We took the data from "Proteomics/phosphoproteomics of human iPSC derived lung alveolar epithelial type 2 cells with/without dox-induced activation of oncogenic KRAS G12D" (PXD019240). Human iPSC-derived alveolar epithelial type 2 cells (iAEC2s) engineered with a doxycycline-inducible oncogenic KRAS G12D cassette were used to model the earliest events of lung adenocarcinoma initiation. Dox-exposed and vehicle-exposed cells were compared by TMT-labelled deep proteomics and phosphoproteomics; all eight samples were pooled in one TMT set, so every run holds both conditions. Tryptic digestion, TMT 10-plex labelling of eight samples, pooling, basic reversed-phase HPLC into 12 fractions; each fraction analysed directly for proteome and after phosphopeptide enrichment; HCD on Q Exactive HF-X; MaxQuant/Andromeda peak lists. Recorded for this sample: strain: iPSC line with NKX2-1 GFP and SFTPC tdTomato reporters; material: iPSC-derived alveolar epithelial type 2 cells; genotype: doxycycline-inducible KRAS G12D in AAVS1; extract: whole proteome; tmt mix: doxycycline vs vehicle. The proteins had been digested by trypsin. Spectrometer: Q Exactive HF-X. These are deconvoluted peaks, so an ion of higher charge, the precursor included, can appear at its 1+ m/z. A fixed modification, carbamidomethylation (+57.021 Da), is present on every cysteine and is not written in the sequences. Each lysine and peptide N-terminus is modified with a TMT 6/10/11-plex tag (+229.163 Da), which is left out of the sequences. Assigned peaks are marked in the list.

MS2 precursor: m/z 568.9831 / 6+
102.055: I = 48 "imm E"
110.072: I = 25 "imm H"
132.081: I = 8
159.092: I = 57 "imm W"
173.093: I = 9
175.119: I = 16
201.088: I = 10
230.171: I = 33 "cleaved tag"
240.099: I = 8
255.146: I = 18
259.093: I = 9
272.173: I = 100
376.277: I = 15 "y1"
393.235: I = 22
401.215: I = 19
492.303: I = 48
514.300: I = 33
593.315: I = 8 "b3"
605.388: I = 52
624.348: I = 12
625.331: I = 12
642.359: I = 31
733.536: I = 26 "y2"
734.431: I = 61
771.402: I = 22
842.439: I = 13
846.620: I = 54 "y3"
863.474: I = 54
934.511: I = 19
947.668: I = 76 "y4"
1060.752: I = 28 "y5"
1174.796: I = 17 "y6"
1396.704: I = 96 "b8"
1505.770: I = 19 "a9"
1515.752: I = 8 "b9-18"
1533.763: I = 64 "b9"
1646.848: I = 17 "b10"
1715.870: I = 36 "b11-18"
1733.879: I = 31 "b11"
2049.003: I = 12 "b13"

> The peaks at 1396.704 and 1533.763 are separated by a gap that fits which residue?
Measured gap 137.059 versus residue mass 137.059: a match to histidine (H).

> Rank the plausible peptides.
FTDDDKTDHLSWEWNLTIKK (very high)

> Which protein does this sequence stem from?
Rho GDP-dissociation inhibitor 1 (ARHGDIA, P52565), residues 181 to 200.

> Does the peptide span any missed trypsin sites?
Yes, 2; the enzyme did not cut after K6 and K19.

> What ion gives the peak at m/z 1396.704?
The ion b8 gives the peak at m/z 1396.704; it corresponds to the first 8 residues (FTDDDKTD), charge 1+.